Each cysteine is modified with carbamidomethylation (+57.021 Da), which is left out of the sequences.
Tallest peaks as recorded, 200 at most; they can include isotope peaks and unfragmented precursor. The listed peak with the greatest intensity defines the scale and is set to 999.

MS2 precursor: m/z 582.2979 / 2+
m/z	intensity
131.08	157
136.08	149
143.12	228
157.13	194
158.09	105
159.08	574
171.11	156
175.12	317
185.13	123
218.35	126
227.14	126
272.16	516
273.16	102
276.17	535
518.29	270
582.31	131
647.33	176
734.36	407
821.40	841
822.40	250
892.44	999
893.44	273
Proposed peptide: TGLASSEIETR (confidence 99%)
Mods: none; Molecular formula: C47H82N14O20; Precursor mass error: -1.5 ppm; Backbone bonds with an ion: 8 of 10; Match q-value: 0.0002; Protein match: Plasma membrane ATPase (PMA1, Q96TH7); Taxon: Aspergillus fumigatus
Peak labels: a2 (131.08), int GL-28 (143.12), int LA-28 (157.13), y1-17 (158.09), b2 (159.08), int GL (171.11), y1 (175.12), int LA (185.13), b3 (272.16), b3+i (273.16), y2 (276.17), y4 (518.29), y5 (647.33), y6 (734.36), y7 (821.40), y7+i (822.40), y8 (892.44), y8+i (893.44)

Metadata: Source species: Aspergillus fumigatus CEA10. Experimental condition: strain: CEA10; extract: SDS buffer extract. The proteins underwent trypsin digestion. Instrument: Q Exactive HF.